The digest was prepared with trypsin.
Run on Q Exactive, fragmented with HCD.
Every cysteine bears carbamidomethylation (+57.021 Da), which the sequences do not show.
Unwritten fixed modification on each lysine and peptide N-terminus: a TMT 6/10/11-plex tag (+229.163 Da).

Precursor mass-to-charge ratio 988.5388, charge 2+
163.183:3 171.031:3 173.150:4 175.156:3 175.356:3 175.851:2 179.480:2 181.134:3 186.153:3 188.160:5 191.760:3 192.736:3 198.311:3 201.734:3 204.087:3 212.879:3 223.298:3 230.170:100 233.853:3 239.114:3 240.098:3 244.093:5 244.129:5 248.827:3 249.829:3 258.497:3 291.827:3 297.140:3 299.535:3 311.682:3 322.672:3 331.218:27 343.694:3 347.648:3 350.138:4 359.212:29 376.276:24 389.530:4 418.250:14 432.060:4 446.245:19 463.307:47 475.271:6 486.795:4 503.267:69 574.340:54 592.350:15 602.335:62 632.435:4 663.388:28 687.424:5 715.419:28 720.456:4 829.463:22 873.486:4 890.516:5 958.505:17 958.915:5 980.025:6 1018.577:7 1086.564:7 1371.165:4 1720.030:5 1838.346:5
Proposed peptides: {"ESGVINEQNIAESK": "likely, 75%", "ESGVINEQNLAESK": "long shot, 20%"}
Measured neutral mass: 1975.063 Da
Fragment assignments for the first candidate:
- 230.17: whole tag
- 244.09: int NE
- 244.13: int SGV
- 331.22: a1
- 359.21: b1
- 376.28: y1
- 418.25: a2
- 446.25: b2
- 463.31: y2
- 475.27: a3
- 503.27: b3
- 574.34: y3-H2O
- 592.35: y3
- 602.34: b4
- 663.39: y4
- 687.42: a5
- 715.42: b5
- 829.46: b6
- 873.49: y6-NH3
- 890.52: y6
- 958.51: b7
- 980.03: precursor-NH3²⁺
- 1018.58: y7
- 1086.56: b8